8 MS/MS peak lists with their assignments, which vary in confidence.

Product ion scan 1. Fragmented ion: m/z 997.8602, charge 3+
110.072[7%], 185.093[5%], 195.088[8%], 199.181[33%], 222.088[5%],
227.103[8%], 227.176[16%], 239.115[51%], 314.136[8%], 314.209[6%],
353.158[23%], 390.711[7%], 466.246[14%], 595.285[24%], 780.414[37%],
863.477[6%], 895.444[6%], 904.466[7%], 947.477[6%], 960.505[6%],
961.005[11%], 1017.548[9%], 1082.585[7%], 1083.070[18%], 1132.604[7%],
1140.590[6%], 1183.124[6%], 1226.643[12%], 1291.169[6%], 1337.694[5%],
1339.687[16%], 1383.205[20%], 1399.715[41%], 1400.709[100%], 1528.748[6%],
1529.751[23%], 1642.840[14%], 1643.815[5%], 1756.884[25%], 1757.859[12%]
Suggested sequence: LISPESTVMLLEAQ(+0.98)AATGGIIDPHRNEK
Probability correct: 40%
Ions assigned:
- imm. H, 110.072
- a2, 199.181
- b2, 227.176
- internal-SPE, 314.136
- b3, 314.209
- y6++, 390.711
- y6, 780.414
- y7, 895.444
- y17++, 904.466
- y18++, 961.005
- y19++, 1017.548
- y20++, 1083.070
- y21++, 1132.604
- y22++, 1183.124
- y23++, 1226.643
- y24++, 1291.169
- y25++, 1339.687
- y26++, 1383.205
- b17, 1756.884

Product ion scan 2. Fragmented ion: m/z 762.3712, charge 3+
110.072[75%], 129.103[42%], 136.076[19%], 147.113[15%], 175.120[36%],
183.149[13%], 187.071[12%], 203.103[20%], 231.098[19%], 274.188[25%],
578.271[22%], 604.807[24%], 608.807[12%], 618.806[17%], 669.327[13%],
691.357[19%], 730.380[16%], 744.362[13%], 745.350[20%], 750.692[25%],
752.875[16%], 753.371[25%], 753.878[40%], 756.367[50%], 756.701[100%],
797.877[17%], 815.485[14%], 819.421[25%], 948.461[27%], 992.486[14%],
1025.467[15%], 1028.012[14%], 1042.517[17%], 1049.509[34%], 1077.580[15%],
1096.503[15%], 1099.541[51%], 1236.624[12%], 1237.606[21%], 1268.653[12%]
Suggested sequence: TEELNREVAGHTEQLQM(+57.02)SR
Probability correct: 70%
Ions assigned:
- imm. H, 110.072
- y1, 175.120
- a2, 203.103
- b2, 231.098
- y4, 578.271
- b11++, 618.806
- b12++, 669.327
- y5, 691.357
- prec-H2O+++, 756.367
- prec-NH3+++, 756.701
- b14++, 797.877
- y6, 819.421
- y7, 948.461
- y17++, 1028.012
- b9, 1042.517
- y8, 1049.509
- b10, 1099.541

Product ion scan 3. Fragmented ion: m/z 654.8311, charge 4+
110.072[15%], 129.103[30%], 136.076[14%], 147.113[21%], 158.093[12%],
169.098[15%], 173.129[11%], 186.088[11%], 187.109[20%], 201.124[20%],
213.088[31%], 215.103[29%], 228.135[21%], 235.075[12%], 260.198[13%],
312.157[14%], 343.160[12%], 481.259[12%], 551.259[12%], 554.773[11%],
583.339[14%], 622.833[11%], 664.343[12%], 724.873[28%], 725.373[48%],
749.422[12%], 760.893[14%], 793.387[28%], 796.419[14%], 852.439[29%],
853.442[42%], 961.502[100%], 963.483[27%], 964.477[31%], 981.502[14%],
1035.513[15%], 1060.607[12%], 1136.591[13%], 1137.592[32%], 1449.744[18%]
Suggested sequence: unidentified

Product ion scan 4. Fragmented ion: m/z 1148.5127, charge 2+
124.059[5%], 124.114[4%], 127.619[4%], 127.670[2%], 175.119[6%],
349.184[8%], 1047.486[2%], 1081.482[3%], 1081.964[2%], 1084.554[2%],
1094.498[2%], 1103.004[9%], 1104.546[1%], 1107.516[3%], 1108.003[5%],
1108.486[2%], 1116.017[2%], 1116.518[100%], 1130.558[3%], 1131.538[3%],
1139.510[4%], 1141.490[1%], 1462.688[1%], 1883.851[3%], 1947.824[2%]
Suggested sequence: M(+15.99)LSTAYEQSAQAAQQVSDSSR with a sodium ion in place of a proton (+21.982 Da) (unlocalised)
Probability correct: 40%
Ions assigned:
- y1, 175.119
- y3, 349.184
- prec-CH4SO++, 1116.518
- prec-H2O++, 1139.510
- y14, 1462.688
- b18, 1947.824

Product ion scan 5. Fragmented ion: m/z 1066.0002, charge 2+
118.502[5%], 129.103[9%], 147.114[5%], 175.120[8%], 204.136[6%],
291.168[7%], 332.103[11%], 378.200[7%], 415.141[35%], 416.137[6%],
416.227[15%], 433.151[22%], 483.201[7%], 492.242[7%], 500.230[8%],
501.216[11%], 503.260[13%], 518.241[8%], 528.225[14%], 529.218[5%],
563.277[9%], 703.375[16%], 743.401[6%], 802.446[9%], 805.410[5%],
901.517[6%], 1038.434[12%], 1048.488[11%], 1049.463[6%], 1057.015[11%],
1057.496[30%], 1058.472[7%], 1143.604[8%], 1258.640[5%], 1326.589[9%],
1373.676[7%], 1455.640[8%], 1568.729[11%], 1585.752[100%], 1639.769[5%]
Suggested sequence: C(+57.02)GNTIPDDDNQVVSLSPGSR
Probability correct: 90%
Modifications: carbamidomethylation on C1
Precursor mass error: +9.9 ppm
Matched intensity: 55%
Ions assigned:
- y1, 175.120
- b3, 332.103
- b4-H2O, 415.141
- y4, 416.227
- b4, 433.151
- y5, 503.260
- b5-H2O, 528.225
- y7, 703.375
- y8, 802.446
- y9, 901.517
- y12, 1258.640
- y13, 1373.676
- y15-NH3, 1568.729
- y15, 1585.752

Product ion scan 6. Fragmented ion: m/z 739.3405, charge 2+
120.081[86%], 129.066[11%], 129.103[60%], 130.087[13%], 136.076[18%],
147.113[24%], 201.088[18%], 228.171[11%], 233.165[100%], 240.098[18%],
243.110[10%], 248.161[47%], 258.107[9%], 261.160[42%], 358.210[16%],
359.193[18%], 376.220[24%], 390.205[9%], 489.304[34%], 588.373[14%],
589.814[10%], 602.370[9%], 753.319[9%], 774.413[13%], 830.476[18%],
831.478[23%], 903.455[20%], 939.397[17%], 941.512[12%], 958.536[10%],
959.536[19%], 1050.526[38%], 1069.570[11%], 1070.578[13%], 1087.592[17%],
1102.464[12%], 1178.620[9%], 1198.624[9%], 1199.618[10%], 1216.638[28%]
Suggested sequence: SRAEAESWYQTK with a sodium ion in place of a proton (+21.982 Da) (unlocalised)
Probability correct: 40%
Ions assigned:
- y1-H2O, 129.103
- y1-NH3, 130.087
- imm. Y, 136.076
- y1, 147.113
- y2, 248.161
- y3-H2O, 358.210
- y3-NH3, 359.193
- y3, 376.220
- b7, 753.319
- b8, 939.397
- b9, 1102.464

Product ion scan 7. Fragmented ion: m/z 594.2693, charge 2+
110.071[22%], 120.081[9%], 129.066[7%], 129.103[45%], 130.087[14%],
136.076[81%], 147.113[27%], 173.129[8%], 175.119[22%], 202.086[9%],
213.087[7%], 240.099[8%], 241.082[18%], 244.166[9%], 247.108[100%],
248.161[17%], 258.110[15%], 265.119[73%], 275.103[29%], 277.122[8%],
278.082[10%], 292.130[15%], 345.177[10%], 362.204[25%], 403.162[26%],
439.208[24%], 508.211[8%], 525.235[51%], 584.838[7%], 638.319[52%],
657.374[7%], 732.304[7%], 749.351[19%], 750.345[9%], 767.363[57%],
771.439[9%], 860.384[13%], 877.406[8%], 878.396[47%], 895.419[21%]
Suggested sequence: EYQELM(+31.99)NTK
Probability correct: 90%
Modifications: dioxidation on M6
Precursor mass error: +5.4 ppm
Matched intensity: 72%
Ions assigned:
- y1-H2O, 129.103
- y1-NH3, 130.087
- imm. Y, 136.076
- y1, 147.113
- internal-QE-H2O, 240.099
- y2, 248.161
- internal-QE, 258.110
- a2, 265.119
- b2-H2O, 275.103
- internal-LM(+31.99), 277.122
- internal-M(+31.99)N, 278.082
- internal-YQ, 292.130
- y3-NH3, 345.177
- y3, 362.204
- b3-H2O, 403.162
- y7-H2O++, 439.208
- y4-NH3, 508.211
- y4, 525.235
- y5, 638.319
- y6-H2O, 749.351
- y6, 767.363
- y7-H2O, 877.406
- y7-NH3, 878.396
- y7, 895.419

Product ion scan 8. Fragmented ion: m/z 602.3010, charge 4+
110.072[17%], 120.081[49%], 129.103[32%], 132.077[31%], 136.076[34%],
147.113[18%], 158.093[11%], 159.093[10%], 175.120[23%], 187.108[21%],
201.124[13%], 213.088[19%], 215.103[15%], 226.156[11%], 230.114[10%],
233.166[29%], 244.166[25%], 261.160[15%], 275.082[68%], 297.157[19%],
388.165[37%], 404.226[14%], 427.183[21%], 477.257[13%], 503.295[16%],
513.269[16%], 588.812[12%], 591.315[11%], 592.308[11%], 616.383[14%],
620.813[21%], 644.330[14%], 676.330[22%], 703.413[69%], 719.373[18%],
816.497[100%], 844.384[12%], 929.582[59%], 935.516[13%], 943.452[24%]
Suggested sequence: VDINAPDVDVQGP(+15.99)DW(+15.99)HLKMPK
Probability correct: 15%
Competing matches: VDINAPDVDVQGPDW(+15.99)H(+15.99)LKMPK 10%; VDINAPDVDVQGPDW(+15.99)HLKM(+15.99)PK 10%
Ions assigned (top candidate):
- imm. H, 110.072
- y1-H2O, 129.103
- y1, 147.113
- imm. W, 159.093
- a2, 187.108
- b2, 215.103
- y2-H2O, 226.156
- y2, 244.166
- internal-PDVD, 427.183
- b5, 513.269
- y9++, 592.308
- y5, 616.383
- y10++, 620.813
- y11-NH3++, 676.330

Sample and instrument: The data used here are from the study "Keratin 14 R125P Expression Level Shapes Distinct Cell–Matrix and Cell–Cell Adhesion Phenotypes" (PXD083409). The sample material stems from Homo sapiens. Sample details: material: integrin adhesion complexes from keratinocytes; time: 72 h culture; extract: DTBP-crosslinked integrin adhesion complex isolation, in-gel trypsin digestion. Digested with trypsin. The mass spectrometer was Q Exactive HF.